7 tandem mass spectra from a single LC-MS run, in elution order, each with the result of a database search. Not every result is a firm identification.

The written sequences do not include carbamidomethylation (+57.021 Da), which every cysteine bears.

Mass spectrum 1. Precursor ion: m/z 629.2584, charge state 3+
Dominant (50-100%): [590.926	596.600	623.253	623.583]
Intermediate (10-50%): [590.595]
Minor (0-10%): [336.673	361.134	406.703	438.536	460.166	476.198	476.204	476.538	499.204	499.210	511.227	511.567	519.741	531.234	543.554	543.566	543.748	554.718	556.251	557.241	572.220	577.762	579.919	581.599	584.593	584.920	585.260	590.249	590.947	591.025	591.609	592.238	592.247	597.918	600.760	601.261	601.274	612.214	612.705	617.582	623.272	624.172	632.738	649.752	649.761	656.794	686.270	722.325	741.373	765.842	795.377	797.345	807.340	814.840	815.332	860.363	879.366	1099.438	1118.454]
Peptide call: no reliable match

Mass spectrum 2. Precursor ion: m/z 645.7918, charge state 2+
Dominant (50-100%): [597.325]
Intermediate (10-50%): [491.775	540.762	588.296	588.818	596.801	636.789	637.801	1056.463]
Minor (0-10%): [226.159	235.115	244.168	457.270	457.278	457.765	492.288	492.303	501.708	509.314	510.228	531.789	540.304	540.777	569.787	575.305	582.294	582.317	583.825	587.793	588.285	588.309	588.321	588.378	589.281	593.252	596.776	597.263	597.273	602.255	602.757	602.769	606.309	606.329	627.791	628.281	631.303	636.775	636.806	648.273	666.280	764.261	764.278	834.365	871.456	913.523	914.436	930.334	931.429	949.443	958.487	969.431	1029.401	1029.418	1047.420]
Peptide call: PHSSTSS[+79.9663]PSVPK, 0.85; or PHSSTS[+79.9663]SPSVPK, 0.10
Modifications: phosphorylation on S7; Bonds covered: 6 of 11; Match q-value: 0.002; Stretches of unproven order: P1-H2, S4-T5, P8-V10, P11-K12
Assignments (top candidate): 244.168 is y2 +PK, 969.431 is y9, 1056.463 is y10 +S, 235.115 is b2 +PH, 510.228 is b5 +SST, 597.263 is b6 +S, 764.261 is b7 +S[+79.9663], 1047.420 is b10 +PSV, 509.314 is y5-H2O, 871.456 is y9-H3PO4, 958.487 is y10-H3PO4, 666.280 is b7-H3PO4, 930.334 is b9-H2O, 949.443 is b10-H3PO4, 1029.401 is b10-H2O, 596.801 is p-H3PO4^2, 636.789 is p-H2O^2

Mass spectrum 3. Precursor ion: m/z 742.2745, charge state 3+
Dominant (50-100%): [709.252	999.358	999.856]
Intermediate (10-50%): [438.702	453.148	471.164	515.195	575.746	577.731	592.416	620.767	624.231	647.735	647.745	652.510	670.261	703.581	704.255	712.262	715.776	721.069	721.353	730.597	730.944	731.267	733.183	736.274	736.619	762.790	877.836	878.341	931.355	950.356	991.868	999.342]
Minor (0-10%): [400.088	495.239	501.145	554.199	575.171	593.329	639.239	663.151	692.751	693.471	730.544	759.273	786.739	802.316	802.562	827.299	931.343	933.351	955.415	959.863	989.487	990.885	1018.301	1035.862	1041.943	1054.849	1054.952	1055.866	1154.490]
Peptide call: VQY[+79.9663]TETEPY[+79.9663]HNY[+79.9663]RER, 0.80; or something else, 0.20
Assignments: 647.745 is y8^2, 712.262 is y9^2 +E, 762.790 is y10^2 +T, 827.299 is y11^2 +E, 877.836 is y12^2 +T, 999.342 is y13^2 +Y[+79.9663], 709.252 is y14^3 +Q, 471.164 is b3 +VQY[+79.9663], 802.316 is b6 +TET, 931.343 is b7 +E, 639.239 is y8-NH3^2, 1054.849 is y14-NH3^2, 453.148 is b3-H2O, 554.199 is b4-H2O, 736.274 is p-H2O^3

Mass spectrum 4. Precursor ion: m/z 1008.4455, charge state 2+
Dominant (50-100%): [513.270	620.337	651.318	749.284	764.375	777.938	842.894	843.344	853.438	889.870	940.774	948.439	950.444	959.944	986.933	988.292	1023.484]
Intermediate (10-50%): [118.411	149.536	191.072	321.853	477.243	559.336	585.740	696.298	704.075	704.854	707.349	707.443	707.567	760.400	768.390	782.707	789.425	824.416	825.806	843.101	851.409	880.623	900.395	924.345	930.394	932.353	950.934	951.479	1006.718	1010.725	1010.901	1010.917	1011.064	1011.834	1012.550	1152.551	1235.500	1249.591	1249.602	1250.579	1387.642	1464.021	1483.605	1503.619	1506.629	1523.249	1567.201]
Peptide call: PTQSVSS[+79.9663]PEATSGSTGSVEK, 0.45; or PTQSVS[+79.9663]SPEATSGSTGSVEK, 0.30; or PTQS[+79.9663]VSSPEATSGSTGSVEK, 0.05; or something else, 0.20
Assignments (top candidate): 620.337 is y6, 707.349 is y7 +S, 764.375 is y8 +G, 851.409 is y9 +S, 1023.484 is y11 +AT, 1152.551 is y12 +E, 1249.591 is y13 +P, 1503.619 is y15 +SS[+79.9663], 513.270 is b5, 900.395 is y18-H2O^2, 749.284 is b7-H2O, 1235.500 is b12-NH3

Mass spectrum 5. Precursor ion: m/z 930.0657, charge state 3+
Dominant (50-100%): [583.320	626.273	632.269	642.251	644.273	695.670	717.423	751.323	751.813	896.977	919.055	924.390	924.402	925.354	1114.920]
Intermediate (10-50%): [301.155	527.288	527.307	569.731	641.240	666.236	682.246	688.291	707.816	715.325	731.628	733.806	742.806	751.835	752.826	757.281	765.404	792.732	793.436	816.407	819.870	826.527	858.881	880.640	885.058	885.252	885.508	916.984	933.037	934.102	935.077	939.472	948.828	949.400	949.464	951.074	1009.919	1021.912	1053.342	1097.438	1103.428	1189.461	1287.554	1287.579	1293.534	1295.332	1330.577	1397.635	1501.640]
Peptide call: QSHQGQQQSYNQSPY[+79.9663]SNYGPPQGK, 0.30; or QSHQGQQQSYNQSPYSNY[+79.9663]GPPQGK, 0.15; or something else, 0.55
Assignments (top candidate): 583.320 is y6, 1287.554 is y11, 644.273 is y11^2, 751.813 is y13^2 +QS, 1330.577 is y23^2, 707.816 is b12^2, 1501.640 is b13 +S, 751.323 is b13^2, 1021.912 is b17^2, 1103.428 is b18^2 +Y, 742.806 is b13-NH3^2, 924.390 is p-NH3^3

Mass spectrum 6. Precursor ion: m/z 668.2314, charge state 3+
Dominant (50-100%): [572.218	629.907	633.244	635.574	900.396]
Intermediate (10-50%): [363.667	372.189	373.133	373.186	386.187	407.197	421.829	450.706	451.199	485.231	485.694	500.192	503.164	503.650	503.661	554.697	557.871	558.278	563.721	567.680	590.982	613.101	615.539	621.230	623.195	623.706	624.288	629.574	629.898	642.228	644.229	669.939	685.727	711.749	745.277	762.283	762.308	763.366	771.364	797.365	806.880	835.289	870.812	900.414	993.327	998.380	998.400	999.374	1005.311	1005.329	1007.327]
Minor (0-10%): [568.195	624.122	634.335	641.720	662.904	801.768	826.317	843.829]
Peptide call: FAQHGT[+79.9663]FEY[+79.9663]EY[+79.9663]SQR, 0.70; or something else, 0.30
Assignments: 633.244 is y4, 762.283 is y5 +E, 1005.311 is y6 +Y[+79.9663], 503.164 is y6^2, 567.680 is y7^2 +E, 998.380 is b8, 685.727 is b10^2 +Y[+79.9663]E, 373.186 is y3-NH3, 373.133 is y5-NH3^2, 624.288 is b6-H3PO4, 771.364 is b7-H3PO4, 386.187 is b7-H3PO4^2, 900.396 is b8-H3PO4, 450.706 is b8-H3PO4^2, 572.218 is b9-H3PO4^2, 801.768 is b12-H3PO4^2, 635.574 is p-H3PO4^3, 503.661 is y6^2 iso1

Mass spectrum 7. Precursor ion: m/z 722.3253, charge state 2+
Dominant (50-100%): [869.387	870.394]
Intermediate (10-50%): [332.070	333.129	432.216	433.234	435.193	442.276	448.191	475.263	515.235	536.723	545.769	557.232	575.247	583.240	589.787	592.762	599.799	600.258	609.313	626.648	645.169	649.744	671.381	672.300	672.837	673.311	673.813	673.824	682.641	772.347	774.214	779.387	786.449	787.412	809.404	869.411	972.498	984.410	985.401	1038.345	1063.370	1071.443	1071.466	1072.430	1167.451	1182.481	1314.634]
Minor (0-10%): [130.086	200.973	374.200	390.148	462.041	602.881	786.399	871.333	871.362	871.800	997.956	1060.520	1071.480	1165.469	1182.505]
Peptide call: MLQSDPY[+79.9663]SVPAR, 0.99
Modifications: phosphorylation on Y7; Bonds covered: 6 of 11; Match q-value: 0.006; Stretches of unproven order: M1-L2, Y7-S8, V9-R12
Assignments: 442.276 is y4, 772.347 is y6 +Y[+79.9663]S, 869.387 is y7 +P, 435.193 is y7^2, 984.410 is y8 +D, 1071.443 is y9 +S, 600.258 is y10^2 +Q, 575.247 is b5, 672.300 is b6 +P, 1182.481 is y10-NH3, 557.232 is b5-H2O

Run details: Biological source: Homo sapiens. Conditions of this sample: strain: HEK293T; material: cell lysate; extract: TiO2 phosphopeptide enrichment. The peptides come from proteins digested with trypsin.